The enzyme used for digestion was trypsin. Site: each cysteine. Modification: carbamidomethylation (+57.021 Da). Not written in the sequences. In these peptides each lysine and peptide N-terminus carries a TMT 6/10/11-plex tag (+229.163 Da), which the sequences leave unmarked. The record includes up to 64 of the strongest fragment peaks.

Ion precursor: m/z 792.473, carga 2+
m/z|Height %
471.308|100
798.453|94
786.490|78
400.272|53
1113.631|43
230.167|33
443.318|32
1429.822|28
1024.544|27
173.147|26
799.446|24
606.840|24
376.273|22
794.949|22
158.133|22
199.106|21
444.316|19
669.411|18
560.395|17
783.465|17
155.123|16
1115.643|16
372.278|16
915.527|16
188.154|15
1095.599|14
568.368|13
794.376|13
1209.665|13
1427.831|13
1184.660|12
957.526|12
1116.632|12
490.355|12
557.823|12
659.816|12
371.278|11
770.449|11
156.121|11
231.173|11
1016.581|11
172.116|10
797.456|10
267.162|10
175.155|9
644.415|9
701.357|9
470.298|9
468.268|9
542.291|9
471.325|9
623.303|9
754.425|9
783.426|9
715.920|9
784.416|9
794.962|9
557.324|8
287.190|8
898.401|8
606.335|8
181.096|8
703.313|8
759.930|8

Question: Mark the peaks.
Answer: 376.273 y1 +K; 560.395 y3 +AL; 786.490 y5 +PE; 915.527 y6 +E; 1016.581 y7 +T; 1113.631 y8 +P; 557.324 y8++; 1184.660 y9 +A; 287.190 b1 +G; 400.272 b2 +L; 471.308 b3 +A; 568.368 b4 +P; 669.411 b5 +T; 798.453 b6 +E; 1024.544 b8 +PE; 1095.599 b9 +A; 372.278 a2; 443.318 a3; 783.465 parent-H2O++; 181.096 int PT-H2O; 199.106 int PT; 230.167 whole tag

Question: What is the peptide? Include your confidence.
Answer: GLAPTEPEALK
Probability: 99%

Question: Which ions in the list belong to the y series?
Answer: y1, y3, y5, y6, y7, y8 and y9.

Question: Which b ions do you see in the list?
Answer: b1, b2, b3, b4, b5, b6, b8 and b9.

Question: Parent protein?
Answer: Chlorophyll a-b binding protein, chloroplastic (HaLaN_23126, A0A699ZVJ9, Haematococcus lacustris), residues 179 to 189; it is shared, with other genes numbering 2.

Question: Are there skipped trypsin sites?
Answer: Zero missed sites.